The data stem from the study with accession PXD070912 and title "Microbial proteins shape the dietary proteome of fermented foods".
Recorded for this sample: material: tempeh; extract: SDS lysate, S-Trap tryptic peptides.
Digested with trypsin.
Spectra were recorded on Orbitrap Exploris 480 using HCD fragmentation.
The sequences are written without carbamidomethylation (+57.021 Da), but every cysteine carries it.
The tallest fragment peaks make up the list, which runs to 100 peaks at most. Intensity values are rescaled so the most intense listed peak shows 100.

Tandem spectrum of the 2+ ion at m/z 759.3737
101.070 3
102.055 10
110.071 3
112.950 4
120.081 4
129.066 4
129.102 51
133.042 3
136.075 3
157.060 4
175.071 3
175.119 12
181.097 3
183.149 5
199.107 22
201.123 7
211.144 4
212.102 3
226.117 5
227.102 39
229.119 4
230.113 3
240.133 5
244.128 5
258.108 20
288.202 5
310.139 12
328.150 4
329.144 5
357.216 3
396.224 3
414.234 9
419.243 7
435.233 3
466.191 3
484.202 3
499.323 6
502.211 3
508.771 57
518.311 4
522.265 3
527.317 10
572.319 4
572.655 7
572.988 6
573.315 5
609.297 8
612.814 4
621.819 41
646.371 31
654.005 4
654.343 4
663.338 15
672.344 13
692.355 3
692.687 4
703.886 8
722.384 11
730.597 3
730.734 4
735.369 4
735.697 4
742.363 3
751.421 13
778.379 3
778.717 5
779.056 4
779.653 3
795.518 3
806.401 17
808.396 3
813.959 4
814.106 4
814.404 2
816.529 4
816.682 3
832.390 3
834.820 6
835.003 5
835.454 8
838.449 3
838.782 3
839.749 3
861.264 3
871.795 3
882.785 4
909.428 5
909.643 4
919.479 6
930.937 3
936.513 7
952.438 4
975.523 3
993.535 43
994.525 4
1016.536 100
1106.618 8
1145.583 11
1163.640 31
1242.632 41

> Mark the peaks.
175.119	y1 +R
288.202	y2 +L
419.243	y3 +M
518.311	y4 +V
646.371	y5 +Q
806.401	y6 +C
919.479	y7 +L
1016.536	y8 +P
508.771	y8 2+
1145.583	y9 +E
1242.632	y10 +P
621.819	y10 2+
672.344	y11 2+ +T
175.071	b2 +SS
502.211	b5 +TPE
612.814	y10-H2O 2+
663.338	y11-H2O 2+
157.060	b2-H2O
258.108	b3-H2O
484.202	b5-H2O
181.097	internal TP-H2O
183.149	internal PL-CO
199.107	internal TP
211.144	internal PL
227.102	internal PE
310.139	internal TPE-H2O
328.150	internal TPE
101.070	imm(Q)
102.055	imm(E)
133.042	imm(C(cam))

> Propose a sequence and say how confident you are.
SSTPEPLCQVMLR, probability 0.99

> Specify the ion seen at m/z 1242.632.
Assignment for m/z 1242.632: y10, i.e. the last 10 residues (PEPLCQVMLR), charge 1+.

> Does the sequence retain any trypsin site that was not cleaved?
No missed sites.

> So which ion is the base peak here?
Peak m/z 1016.536 -> y8: the last 8 residues (PLCQVMLR), charge 1+.